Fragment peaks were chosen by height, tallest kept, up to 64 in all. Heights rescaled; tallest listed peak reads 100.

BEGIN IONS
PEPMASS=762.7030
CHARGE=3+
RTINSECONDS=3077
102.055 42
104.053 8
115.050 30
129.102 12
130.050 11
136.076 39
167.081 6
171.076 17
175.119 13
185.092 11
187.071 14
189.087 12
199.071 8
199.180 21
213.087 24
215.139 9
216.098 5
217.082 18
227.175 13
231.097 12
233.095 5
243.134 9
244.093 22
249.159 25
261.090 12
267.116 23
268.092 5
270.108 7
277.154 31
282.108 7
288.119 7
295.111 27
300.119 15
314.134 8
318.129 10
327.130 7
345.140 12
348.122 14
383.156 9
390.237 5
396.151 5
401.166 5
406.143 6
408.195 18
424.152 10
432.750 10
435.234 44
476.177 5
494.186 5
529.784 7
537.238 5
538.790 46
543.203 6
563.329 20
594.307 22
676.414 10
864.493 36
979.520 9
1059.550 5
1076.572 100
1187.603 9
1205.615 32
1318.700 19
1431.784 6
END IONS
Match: GGETSEMYLIQ[+0.9840]PDTSIKPYR (0.99)
PTMs: deamidation on Q11
Precursor mass error: -0.6 ppm
Explained intensity: 94%
Cleavages seen: 13 of 19
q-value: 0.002
Ion assignments:
ion	m/z
y9	1076.572
y9 2+	538.790
y3	435.234
imm E	102.055
imm Y	136.076
y7	864.493
y10	1205.615
internal YL	277.154
b2	115.050
internal MY	295.111
internal YL-CO	249.159
internal PD	213.087
internal MY-CO	267.116
y10-H2O 2+	594.307
b3	244.093
internal LI-CO	199.180
y4	563.329
y11	1318.700
internal SE	217.082
internal MYL	408.195
internal TS-H2O	171.076
internal ETS-H2O	300.119
internal SEM	348.122
internal GE	187.071
internal LI	227.175
y1	175.119
internal EM	261.090
internal ET	231.097
b4	345.140
internal TS	189.087
internal PD-CO	185.092
internal EMY	424.152
y5	676.414
internal ETS	318.129
y7 2+	432.750
internal IQ[+0.9840]	243.134
internal IQ[+0.9840]-CO	215.139
y8	979.520
y10-H2O	1187.603
internal PDT	314.134
internal SE-H2O	199.071
imm M	104.053
internal GET-H2O	270.108
y9-H2O 2+	529.784
b4-H2O	327.130
internal GET	288.119
y12	1431.784
b6-H2O	543.203
internal EMY-H2O	406.143
a3	216.098
internal YLI	390.237
y9-NH3	1059.550
internal EMYL	537.238
internal PDTS	401.166
internal EM-CO	233.095

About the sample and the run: Organism of origin: Mus musculus. The study used heparin affinity proteomics to identify heparin-binding proteins in pancreas and plasma of normal mice and mice with caerulein-induced acute pancreatitis. This dataset covers the heparin-bound fraction of plasma from normal mice and mice with acute pancreatitis. Recorded for this sample: strain: CD1; material: plasma; extract: heparin-bound fraction; health: normal pancreas. The protein sample was treated with trypsin for digestion. Instrument: Q Exactive.